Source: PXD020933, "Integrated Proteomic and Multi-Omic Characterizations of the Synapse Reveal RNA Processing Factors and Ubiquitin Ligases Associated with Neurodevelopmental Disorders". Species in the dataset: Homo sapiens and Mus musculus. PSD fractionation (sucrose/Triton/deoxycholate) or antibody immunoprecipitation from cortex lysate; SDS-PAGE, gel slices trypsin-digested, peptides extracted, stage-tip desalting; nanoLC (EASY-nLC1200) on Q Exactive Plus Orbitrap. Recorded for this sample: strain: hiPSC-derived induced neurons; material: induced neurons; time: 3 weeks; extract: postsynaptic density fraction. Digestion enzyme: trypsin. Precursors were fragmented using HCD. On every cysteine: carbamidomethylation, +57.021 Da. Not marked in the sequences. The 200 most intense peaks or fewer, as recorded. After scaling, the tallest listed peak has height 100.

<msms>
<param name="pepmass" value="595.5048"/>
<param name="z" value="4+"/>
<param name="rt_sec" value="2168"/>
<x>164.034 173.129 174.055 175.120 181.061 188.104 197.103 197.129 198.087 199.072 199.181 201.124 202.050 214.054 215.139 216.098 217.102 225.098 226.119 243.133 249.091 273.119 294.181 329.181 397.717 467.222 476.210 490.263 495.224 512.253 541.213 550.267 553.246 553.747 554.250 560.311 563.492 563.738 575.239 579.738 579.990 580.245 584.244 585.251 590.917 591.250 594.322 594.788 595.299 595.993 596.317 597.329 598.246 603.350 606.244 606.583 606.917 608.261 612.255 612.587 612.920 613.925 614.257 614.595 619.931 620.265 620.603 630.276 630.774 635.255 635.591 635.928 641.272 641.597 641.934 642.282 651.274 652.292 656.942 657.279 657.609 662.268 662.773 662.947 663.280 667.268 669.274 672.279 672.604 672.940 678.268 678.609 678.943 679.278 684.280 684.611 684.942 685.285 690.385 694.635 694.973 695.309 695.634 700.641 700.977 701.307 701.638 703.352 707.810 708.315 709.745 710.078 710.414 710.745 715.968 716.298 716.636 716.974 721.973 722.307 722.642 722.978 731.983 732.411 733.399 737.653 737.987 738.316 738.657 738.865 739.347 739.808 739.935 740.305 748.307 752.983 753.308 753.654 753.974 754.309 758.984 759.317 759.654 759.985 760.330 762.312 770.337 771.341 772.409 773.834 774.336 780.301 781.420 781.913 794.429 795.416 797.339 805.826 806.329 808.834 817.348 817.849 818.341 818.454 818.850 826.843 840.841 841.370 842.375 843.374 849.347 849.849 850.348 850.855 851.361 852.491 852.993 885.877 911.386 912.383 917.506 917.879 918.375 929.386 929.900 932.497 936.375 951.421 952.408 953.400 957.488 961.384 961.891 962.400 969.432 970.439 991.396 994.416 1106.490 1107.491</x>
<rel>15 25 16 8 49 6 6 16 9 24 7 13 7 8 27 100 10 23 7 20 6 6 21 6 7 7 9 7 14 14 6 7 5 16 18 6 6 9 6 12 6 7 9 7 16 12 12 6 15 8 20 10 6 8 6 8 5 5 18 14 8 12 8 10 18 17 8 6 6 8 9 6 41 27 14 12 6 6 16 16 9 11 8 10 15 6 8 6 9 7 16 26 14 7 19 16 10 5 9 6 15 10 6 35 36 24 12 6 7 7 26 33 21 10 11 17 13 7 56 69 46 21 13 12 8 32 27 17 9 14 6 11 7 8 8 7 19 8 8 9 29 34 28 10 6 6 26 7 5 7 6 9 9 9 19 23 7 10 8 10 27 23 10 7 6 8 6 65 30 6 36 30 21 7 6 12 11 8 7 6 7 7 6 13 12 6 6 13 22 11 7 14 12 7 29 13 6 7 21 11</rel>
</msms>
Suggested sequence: SQLESHSDQNM[Oxidation]HQAEEW[Dioxidation]FK
Confidence in the match: 0.90
Not ruled out: none found
PTMs: oxidation on M11 and dioxidation on W17
Elemental formula: C99H143N29O38S
Theoretical neutral mass: 2377.9870 Da
Error: +1.3 ppm
Cleavages seen: 15 of 18
Protein match: Neurofilament medium polypeptide (NEFM, P07197)
Species: Homo sapiens
Assignments:
a_2: 188.104
b_2-H2O: 198.087
b_2-NH3: 199.072
b_2: 216.098
b_2 iso1: 217.102
y_2: 294.181
b_3: 329.181
internal-LESH: 467.222
y_7-H2O^2+: 476.210
y_3-NH3: 495.224
y_3: 512.253
y_8^2+: 553.747
y_8^2+ iso1: 554.250
b_10^2+: 563.738
y_14^3+: 612.255
y_14^3+ iso1: 612.587
y_14^3+ iso2: 612.920
y_15^3+: 641.272
y_10-CH4SO^2+: 652.292
y_10^2+: 684.280
y_17^3+: 721.973
y_17^3+ iso1: 722.307
y_17^3+ iso2: 722.642
y_17^3+ iso3: 722.978
y_11-NH3^2+: 739.808
y_11-NH3^2+ iso1: 740.305
y_11^2+: 748.307
y_5-NH3: 753.308
y_5-NH3 iso1: 754.309
y_5: 770.337
y_5 iso1: 771.341
y_12-CH4SO^2+: 773.834
y_12-CH4SO^2+ iso1: 774.336
y_12^2+: 805.826
y_12^2+ iso1: 806.329
y_13-CH4SO^2+: 817.348
y_13-CH4SO^2+ iso1: 817.849
y_13-NH3^2+: 840.841
y_6: 841.370
y_6 iso1: 842.375
y_6 iso2: 843.374
y_13^2+: 849.347
y_13^2+ iso1: 849.849
y_13^2+ iso2: 850.348
y_13^2+ iso3: 850.855
y_14-CH4SO^2+: 885.877
y_14^2+: 917.879
y_14^2+ iso1: 918.375
y_7-H2O: 951.421
y_7-NH3: 952.408
y_15^2+: 961.384
y_15^2+ iso1: 961.891
y_15^2+ iso2: 962.400
y_7: 969.432
y_7 iso1: 970.439
b_9-H2O: 994.416
y_8: 1106.490
y_8 iso1: 1107.491